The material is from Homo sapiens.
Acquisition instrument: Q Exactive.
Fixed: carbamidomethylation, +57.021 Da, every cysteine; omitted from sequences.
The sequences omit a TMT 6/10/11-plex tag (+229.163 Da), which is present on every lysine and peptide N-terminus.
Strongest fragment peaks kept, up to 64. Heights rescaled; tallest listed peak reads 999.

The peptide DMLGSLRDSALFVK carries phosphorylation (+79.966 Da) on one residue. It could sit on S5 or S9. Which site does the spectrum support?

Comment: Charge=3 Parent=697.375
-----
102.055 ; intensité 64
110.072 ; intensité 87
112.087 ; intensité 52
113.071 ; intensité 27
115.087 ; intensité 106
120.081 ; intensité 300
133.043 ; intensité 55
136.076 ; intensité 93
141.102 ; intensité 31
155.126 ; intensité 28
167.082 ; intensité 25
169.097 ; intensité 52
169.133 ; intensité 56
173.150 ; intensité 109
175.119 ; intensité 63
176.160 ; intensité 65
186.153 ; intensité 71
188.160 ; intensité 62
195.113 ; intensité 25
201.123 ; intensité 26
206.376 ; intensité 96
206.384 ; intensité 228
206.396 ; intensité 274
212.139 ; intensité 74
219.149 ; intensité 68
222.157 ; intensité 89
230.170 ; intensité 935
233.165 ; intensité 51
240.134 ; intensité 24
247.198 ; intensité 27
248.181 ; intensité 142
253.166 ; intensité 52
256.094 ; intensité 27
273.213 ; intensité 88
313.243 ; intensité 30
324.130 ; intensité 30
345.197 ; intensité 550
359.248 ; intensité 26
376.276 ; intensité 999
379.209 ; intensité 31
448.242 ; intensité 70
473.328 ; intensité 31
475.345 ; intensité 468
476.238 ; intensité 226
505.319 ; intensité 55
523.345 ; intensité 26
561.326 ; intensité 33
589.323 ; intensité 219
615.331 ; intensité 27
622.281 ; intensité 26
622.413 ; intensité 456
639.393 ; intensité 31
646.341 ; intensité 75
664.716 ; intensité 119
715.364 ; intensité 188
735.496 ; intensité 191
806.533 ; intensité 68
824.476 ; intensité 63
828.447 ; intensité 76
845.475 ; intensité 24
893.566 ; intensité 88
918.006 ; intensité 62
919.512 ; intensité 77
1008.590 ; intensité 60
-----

The modification lies on S5, hence DMLGS(+79.97)LRDSALFVK. The ion evidence from y9++ at 639.393, y6 at 893.566 and y7 at 1008.590 matches a modified S5 and not a modification on S9.

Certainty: 99%
Annotation: imm. R-NH3 at 112.087; imm. F at 120.081; whole tag at 230.170; b1 at 345.197; y1-NH3 at 359.248; y1 at 376.276; a2 at 448.242; y2 at 475.345; b2 at 476.238; a3 at 561.326; b3 at 589.323; y3 at 622.413; y9++ at 639.393; b4 at 646.341; precursor-H3PO4+++ at 664.716; b5-H3PO4 at 715.364; y4 at 735.496; y5 at 806.533; y13-H3PO4++ at 824.476; b6-H3PO4 at 828.447; y6 at 893.566; y7 at 1008.590